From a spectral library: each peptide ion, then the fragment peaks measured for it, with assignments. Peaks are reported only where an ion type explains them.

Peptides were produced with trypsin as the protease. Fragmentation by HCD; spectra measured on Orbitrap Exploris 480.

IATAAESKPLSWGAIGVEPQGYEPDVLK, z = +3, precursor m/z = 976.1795
<peaks>
mz=129.10, ab=15, annotation=y1-H2O;
mz=147.11, ab=10, annotation=y1;
mz=157.10, ab=4, annotation=internal GV;
mz=157.13, ab=9, annotation=a2;
mz=159.09, ab=8, annotation=immonium W;
mz=185.13, ab=12, annotation=b2;
mz=226.12, ab=9, annotation=internal PQ;
mz=260.20, ab=10, annotation=y2;
mz=286.14, ab=8, annotation=internal GVE;
mz=286.17, ab=7, annotation=b3;
mz=339.20, ab=6, annotation=b4-H2O;
mz=399.22, ab=7, annotation=internal IGVE;
mz=428.25, ab=4, annotation=b5;
mz=539.28, ab=5, annotation=b6-H2O;
mz=557.29, ab=8, annotation=b6;
mz=571.34, ab=30, annotation=y5;
mz=573.29, ab=28, annotation=y10++;
mz=575.24, ab=6, annotation=internal PQGYE;
mz=626.32, ab=5, annotation=b7-H2O;
mz=656.85, ab=5, annotation=b13++;
mz=683.36, ab=5, annotation=y6-NH3;
mz=692.37, ab=8, annotation=b14++;
mz=700.39, ab=13, annotation=y6;
mz=772.42, ab=11, annotation=b8;
mz=863.45, ab=5, annotation=y7;
mz=920.47, ab=21, annotation=y8;
mz=982.56, ab=4, annotation=b10;
mz=1031.51, ab=4, annotation=y9-NH3;
mz=1032.54, ab=4, annotation=b21++;
mz=1048.53, ab=4, annotation=y9;
mz=1069.59, ab=9, annotation=b11;
mz=1145.58, ab=100, annotation=y10;
mz=1274.63, ab=23, annotation=y11;
mz=1312.69, ab=5, annotation=b13;
mz=1373.69, ab=9, annotation=y12;
mz=1383.72, ab=18, annotation=b14;
mz=1430.72, ab=29, annotation=y13;
mz=1496.81, ab=8, annotation=b15;
mz=1781.94, ab=10, annotation=b18
</peaks>
Confidence: high

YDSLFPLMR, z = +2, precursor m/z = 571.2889
<peaks>
mz=104.05, ab=11, annotation=immonium M;
mz=120.08, ab=35, annotation=immonium F;
mz=136.08, ab=100, annotation=immonium Y;
mz=173.13, ab=13, annotation=internal SL-CO;
mz=175.12, ab=19, annotation=y1;
mz=183.11, ab=5, annotation=internal SL-H2O;
mz=201.12, ab=21, annotation=internal SL;
mz=251.10, ab=27, annotation=a2;
mz=279.10, ab=36, annotation=b2;
mz=348.12, ab=20, annotation=b3-H2O;
mz=366.13, ab=22, annotation=b3;
mz=516.30, ab=84, annotation=y4;
mz=663.36, ab=63, annotation=y5;
mz=776.45, ab=16, annotation=y6;
mz=863.48, ab=59, annotation=y7;
mz=978.50, ab=29, annotation=y8
</peaks>
Confidence: high

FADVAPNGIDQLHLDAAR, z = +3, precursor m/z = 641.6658
<peaks>
mz=120.08, ab=97, annotation=immonium F;
mz=175.12, ab=27, annotation=y1;
mz=191.12, ab=49, annotation=a2;
mz=219.11, ab=36, annotation=b2;
mz=286.14, ab=20, annotation=internal ADV;
mz=317.19, ab=16, annotation=y3;
mz=334.14, ab=67, annotation=b3;
mz=357.18, ab=23, annotation=internal IDQ;
mz=432.22, ab=14, annotation=y4;
mz=433.21, ab=14, annotation=b4;
mz=504.25, ab=16, annotation=b5;
mz=604.82, ab=17, annotation=y11++;
mz=661.84, ab=16, annotation=y12++;
mz=682.36, ab=27, annotation=y6;
mz=701.86, ab=13, annotation=y13-NH3++;
mz=710.37, ab=100, annotation=y13++;
mz=745.89, ab=34, annotation=y14++;
mz=923.51, ab=19, annotation=y8;
mz=1038.53, ab=35, annotation=y9
</peaks>
Confidence: high